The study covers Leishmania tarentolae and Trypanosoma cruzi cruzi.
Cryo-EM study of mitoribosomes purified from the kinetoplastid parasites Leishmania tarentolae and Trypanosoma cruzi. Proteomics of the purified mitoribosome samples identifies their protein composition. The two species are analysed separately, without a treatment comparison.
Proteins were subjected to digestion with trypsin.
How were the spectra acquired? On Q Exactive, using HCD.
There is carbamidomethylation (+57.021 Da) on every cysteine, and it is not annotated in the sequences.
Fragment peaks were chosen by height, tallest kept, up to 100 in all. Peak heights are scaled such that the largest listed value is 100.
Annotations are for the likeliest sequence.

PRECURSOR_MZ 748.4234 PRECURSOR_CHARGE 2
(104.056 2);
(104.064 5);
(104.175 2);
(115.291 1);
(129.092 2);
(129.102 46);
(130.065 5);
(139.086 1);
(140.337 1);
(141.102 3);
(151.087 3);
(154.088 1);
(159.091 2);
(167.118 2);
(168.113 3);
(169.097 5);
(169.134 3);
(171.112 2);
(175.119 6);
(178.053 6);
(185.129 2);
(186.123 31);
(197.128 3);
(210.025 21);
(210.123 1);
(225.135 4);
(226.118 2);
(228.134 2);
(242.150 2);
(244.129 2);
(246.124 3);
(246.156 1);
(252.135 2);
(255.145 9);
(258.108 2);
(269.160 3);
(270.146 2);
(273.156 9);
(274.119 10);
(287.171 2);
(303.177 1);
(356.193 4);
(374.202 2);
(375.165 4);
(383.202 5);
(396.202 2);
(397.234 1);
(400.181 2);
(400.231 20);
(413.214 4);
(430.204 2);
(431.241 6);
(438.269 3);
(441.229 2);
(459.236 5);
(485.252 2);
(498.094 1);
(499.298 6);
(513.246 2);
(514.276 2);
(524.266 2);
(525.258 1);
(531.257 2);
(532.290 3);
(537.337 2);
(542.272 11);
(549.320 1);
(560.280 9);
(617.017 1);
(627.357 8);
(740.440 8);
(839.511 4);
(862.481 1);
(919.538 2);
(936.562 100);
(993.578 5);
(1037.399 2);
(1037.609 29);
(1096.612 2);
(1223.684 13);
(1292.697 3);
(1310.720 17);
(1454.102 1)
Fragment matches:
* 175.119 = y1 +R
* 303.177 = y2 +Q
* 400.231 = y3 +P
* 499.298 = y4 +V
* 627.357 = y5 +Q
* 740.440 = y6 +L
* 839.511 = y7 +V
* 936.562 = y8 +P
* 1037.609 = y9 +T
* 1223.684 = y10 +W
* 1310.720 = y11 +S
* 186.123 = b2 +GK
* 273.156 = b3 +S
* 459.236 = b4 +W
* 560.280 = b5 +T
* 1096.612 = b10
* 383.202 = y3-NH3
* 919.538 = y8-NH3
* 168.113 = b2-H2O
* 169.097 = b2-NH3
* 255.145 = b3-H2O
* 441.229 = b4-H2O
* 542.272 = b5-H2O
* 431.241 = a4
* 532.290 = a5
* 169.134 = int. PV-CO
* 197.128 = int. PV
* 226.118 = int. PQ
* 228.134 = int. QV
* 242.150 = int. LQ
* 246.124 = int. SW-CO
* 274.119 = int. SW
* 375.165 = int. SWT
* 438.269 = int. PVLQ
* 537.337 = int. PVLQV
* 159.091 = imm(W)
Call: GKSWTPVLQVPQR (prob. 0.99)
Modified residues: none | Molecular formula: C68H110N20O18 | Calculated mass: 1494.8307 Da | Mass error: +1.0 ppm | Bond coverage: 11 of 12 | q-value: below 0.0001 | Protein: Uncharacterized protein (LtaPh_0801200, A0A640KAH6) | Stretches of unproven order: G1-K2